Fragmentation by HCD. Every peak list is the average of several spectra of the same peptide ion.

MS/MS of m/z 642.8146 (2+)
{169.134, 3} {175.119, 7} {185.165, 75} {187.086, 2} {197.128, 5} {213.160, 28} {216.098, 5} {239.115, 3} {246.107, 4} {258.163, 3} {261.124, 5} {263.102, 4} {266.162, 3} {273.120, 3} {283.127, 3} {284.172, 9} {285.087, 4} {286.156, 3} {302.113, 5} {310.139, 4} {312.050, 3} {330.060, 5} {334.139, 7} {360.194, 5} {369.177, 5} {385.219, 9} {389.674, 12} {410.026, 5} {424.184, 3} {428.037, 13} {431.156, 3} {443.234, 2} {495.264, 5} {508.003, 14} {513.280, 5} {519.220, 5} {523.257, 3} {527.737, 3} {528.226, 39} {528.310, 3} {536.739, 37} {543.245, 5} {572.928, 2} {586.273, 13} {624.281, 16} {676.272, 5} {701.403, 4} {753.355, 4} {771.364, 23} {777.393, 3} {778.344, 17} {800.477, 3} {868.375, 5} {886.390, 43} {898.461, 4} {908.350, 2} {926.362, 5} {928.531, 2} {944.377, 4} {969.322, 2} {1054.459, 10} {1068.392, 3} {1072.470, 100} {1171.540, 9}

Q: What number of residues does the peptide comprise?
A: Residue count: 10.

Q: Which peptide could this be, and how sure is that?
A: IVWDEEQTHK, almost certain

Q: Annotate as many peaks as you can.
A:
mz,ion
284.172,y2
385.219,y3
513.280,y4
771.364,y6
886.390,y7
1072.470,y8
536.739,y8²⁺
1171.540,y9
586.273,y9²⁺
213.160,b2
266.162,y2-H2O
495.264,y4-H2O
753.355,y6-H2O
868.375,y7-H2O
1054.459,y8-H2O
527.737,y8-H2O²⁺
528.226,y8-NH3²⁺
185.165,a2
239.115,TH internal
258.163,VW-CO internal
286.156,VW internal
302.113,WD internal
431.156,WDE internal

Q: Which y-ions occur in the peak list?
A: y2, y3, y4, y6, y7, y8 and y9.